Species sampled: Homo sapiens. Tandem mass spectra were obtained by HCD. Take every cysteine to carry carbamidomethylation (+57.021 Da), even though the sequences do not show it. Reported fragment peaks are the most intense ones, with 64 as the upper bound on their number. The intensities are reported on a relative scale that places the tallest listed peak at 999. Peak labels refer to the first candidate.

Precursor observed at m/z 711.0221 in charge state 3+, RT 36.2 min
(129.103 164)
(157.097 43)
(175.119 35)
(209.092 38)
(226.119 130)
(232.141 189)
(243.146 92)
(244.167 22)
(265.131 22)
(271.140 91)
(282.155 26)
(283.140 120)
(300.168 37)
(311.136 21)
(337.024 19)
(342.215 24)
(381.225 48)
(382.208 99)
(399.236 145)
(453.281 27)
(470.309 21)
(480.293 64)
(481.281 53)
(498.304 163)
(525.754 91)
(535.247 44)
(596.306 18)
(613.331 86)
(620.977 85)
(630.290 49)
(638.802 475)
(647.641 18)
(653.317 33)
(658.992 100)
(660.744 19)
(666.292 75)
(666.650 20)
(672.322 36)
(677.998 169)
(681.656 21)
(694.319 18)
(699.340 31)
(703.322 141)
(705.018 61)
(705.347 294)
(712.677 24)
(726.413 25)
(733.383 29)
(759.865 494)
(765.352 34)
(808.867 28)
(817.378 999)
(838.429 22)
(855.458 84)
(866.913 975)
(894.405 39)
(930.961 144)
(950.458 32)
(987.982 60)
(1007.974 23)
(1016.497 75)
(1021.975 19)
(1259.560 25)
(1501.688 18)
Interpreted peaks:
ion	m/z
y1	175.119
y2	232.141
y5	535.247
y6	666.292
y7	765.352
y8	894.405
y9^2	525.754
y11^2	638.802
y12^2	703.322
y13^2	759.865
y14^2	817.378
y15^2	866.913
y16^2	930.961
y16^3	620.977
y17^2	987.982
y17^3	658.992
y18^2	1016.497
y18^3	677.998
b2	157.097
b3	271.140
b4	399.236
b5	498.304
b6	613.331
b7	726.413
b8	855.458
b13^2	733.383
b17^2	950.458
y11-NH3	1259.560
y11-NH3^2	630.290
y12-H2O^2	694.319
y13-NH3	1501.688
y14-NH3^2	808.867
y18-NH3^2	1007.974
b4-H2O	381.225
b4-NH3	382.208
b5-H2O	480.293
b5-NH3	481.281
b6-NH3	596.306
b8-NH3	838.429
a2	129.103
a3	243.146
a5	470.309
precursor-H2O^3	705.018
precursor-NH3^3	705.347
GNK internal	300.168
NKV internal	342.215
ID: VGNKVDLEPEREVMSSEGR
Match confidence: 99%
Mods: none
Formula: C87H147N27O33S
Intensity explained: 90%
Backbone bonds with an ion: 15 of 18
From protein: Ras-related protein Rap-2c (RAP2C, Q9Y3L5)
Location: 114-132
Stretches of unproven order: P9-E10, S15-E17